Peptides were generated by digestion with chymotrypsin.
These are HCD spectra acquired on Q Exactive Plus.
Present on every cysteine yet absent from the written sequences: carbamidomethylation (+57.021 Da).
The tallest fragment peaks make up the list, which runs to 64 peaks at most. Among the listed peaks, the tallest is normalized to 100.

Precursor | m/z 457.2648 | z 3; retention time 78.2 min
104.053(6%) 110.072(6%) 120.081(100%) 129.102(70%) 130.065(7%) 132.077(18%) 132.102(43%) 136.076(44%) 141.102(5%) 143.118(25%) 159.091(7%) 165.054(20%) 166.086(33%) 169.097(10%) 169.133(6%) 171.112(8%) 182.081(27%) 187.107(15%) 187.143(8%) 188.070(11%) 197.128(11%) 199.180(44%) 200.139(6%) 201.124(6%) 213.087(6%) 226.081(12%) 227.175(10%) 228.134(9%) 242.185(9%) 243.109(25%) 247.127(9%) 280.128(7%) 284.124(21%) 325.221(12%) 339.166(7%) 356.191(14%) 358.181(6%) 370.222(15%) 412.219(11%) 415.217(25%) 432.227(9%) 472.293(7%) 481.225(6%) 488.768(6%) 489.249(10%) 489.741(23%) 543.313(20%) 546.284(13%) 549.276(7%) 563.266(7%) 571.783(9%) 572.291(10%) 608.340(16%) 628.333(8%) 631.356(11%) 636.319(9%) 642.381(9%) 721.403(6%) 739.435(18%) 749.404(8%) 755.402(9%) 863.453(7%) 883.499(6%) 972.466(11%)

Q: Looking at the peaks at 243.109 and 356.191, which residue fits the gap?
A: Taking the difference yields 113.082, in agreement with leucine or isoleucine (L/I), residue mass 113.084.

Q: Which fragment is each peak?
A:
mz,ion
132.102,y1+ +L
247.127,y2+ +D
415.217,y4+ +PA
543.313,y5+ +K
642.381,y6+ +V
739.435,y7+ +P
370.222,y7++
243.109,b2+ +NQ
356.191,b3+ +L
631.356,b5+ +KF
226.081,b2-NH3+
339.166,b3-NH3+
284.124,internal PAD
325.221,internal PVK
412.219,internal KPAD
472.293,internal KFPV
608.340,internal PVKPAD
120.081,F immonium

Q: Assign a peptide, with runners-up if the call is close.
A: {"NQLKFPVKPADL": 0.99}

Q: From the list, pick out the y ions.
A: y1, y2, y4, y5, y6 and y7.

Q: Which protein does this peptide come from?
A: Cullin-4B (CUL4B, Q13620), residues 875 to 886.

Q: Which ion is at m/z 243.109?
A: Ion: b2+. m/z: 243.109. Corresponds to the first 2 residues (NQ), charge 1+.